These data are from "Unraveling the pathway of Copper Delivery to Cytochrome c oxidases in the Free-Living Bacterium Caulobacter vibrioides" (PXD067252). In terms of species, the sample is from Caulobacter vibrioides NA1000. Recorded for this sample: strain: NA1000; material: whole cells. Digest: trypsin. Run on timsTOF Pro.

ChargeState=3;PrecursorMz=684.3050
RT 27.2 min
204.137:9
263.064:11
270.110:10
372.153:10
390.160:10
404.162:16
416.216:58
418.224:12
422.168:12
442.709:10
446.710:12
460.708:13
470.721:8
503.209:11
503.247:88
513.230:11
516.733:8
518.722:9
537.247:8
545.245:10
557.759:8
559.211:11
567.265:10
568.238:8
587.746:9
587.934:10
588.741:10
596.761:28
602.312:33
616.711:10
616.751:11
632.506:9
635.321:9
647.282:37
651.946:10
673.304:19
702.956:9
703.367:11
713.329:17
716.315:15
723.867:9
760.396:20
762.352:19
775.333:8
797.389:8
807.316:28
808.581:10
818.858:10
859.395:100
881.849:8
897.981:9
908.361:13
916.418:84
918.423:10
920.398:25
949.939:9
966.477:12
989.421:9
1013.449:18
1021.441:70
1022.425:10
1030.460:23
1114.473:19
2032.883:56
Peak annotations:
204.137: y2
416.216: y4
503.247: y5
602.312: y6
762.352: y7
859.395: y8
916.418: y9
1030.460: y10
647.282: b5
807.316: b6
404.162: b6 2+
920.398: b7
460.708: b7 2+
1021.441: b8
568.238: b9 2+
596.761: b10 2+
1013.449: y10-NH3
1114.473: y11-NH3
587.746: b10-H2O 2+
270.110: PDG internal
First choice: M[+15.9949]DRDIC[+57.0215]ITNGPC[+57.0215]VSPDGK
Estimated confidence: very high, 99%
Modified residues: oxidation on M1, carbamidomethylation on C6 and carbamidomethylation on C12
Formula: C81H135N25O31S3
Error: +0.7 ppm
Explained intensity: 58%
Bonds covered: 11 of 17
Protein: D-xylonolactone lactonase (xylC, Q9A9Z1)
Protein positions: 137-154
Precursor neutral mass: 2049.893 Da
Order not shown by the fragments: M1-I5, P15-D16, G17-K18